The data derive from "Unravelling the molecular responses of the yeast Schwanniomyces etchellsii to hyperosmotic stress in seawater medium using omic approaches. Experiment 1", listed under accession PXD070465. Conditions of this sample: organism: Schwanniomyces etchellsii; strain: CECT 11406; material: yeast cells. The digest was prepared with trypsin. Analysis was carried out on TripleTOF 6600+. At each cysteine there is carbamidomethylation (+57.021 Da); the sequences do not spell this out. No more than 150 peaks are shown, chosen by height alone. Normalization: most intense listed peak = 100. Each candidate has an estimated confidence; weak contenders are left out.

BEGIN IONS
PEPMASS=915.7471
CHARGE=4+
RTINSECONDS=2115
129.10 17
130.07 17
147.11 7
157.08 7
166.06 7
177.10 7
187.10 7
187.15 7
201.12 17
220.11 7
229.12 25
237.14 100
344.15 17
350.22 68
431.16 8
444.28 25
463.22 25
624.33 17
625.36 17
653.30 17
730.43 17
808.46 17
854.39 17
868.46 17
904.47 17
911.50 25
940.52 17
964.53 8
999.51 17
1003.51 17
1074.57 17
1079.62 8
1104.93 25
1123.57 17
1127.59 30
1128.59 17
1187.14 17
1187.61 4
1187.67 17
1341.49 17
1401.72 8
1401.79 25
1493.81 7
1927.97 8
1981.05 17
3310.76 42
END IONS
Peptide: VHIPIETALKDAGLTAADIDSVELIGGCTRVPSLK
Conf.: 60%
Next best: none of these 40%
Neutral mass: 3658.959 Da
Peak labels:
237.14: b2
350.22: b3
3310.76: y32
444.28: y4
911.50: prec-NH3++++
129.10: y1-H2O
808.46: y15++
1074.57: y10
1187.67: y11
147.11: y1
1187.61: y34+++